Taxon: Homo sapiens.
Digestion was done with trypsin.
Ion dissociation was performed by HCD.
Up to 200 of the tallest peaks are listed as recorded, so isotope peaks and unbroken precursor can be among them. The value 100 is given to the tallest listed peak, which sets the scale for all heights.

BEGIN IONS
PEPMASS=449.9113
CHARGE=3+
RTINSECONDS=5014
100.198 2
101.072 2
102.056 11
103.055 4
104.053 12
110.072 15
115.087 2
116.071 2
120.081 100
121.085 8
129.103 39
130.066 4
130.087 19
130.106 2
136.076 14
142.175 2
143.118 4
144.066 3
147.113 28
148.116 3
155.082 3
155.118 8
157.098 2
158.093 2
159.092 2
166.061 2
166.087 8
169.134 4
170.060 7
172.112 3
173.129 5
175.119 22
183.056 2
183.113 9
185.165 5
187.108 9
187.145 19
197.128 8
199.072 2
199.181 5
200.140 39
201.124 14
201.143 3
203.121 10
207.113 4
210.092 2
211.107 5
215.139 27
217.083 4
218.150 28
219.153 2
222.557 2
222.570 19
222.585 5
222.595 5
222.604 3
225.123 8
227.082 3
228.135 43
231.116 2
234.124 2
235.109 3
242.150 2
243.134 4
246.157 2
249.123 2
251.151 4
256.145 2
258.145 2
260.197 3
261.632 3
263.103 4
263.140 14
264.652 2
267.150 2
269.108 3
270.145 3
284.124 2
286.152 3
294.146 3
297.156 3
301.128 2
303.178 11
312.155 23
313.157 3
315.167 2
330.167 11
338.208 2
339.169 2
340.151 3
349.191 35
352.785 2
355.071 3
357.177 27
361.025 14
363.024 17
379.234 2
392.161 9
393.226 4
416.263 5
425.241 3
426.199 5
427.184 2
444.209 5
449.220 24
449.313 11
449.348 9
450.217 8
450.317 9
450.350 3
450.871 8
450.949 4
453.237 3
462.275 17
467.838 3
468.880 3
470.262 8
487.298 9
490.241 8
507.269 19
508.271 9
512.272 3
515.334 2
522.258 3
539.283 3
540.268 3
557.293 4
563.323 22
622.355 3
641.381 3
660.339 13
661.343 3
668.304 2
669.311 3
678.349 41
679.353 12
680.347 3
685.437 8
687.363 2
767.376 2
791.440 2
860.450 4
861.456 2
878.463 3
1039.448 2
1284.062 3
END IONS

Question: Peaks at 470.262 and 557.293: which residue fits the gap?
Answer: A difference of 87.031 is observed; it matches serine (S), residue mass 87.032.

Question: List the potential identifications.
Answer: NLEISIDTLMAK (firm)

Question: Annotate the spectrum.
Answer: 102.056: immonium E | 104.053: immonium M | 129.103: y1-H2O | 130.087: y1-NH3 | 130.106: y1-H2O isotope | 147.113: y1 | 148.116: y1 isotope | 200.140: a2 | 201.124: y2-NH3 | 201.143: a2 isotope | 211.107: b2-NH3 | 218.150: y2 | 219.153: y2 isotope | 228.135: b2 | 312.155: internal-EIS-H2O | 313.157: internal-EIS-H2O isotope | 330.167: internal-EIS | 339.169: b3-H2O | 340.151: b3-NH3 | 349.191: y3 | 357.177: b3 | 453.237: b4-NH3 | 462.275: y4 | 470.262: b4 | 539.283: b5-H2O | 540.268: b5-NH3 | 557.293: b5 | 563.323: y5 | 660.339: y6-H2O | 661.343: y6-H2O isotope | 678.349: y6 | 679.353: y6 isotope | 791.440: y7 | 860.450: y8-H2O | 861.456: y8-H2O isotope | 878.463: y8

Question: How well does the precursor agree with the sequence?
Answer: From the calculated m/z, 449.9111, an error of +0.4 ppm follows.

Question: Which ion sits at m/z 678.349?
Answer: m/z 678.349, ion y6, the last 6 residues (DTLMAK), charge 1+.

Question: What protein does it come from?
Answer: Unconventional myosin-VI (MYO6, Q9UM54), residues 873 to 884.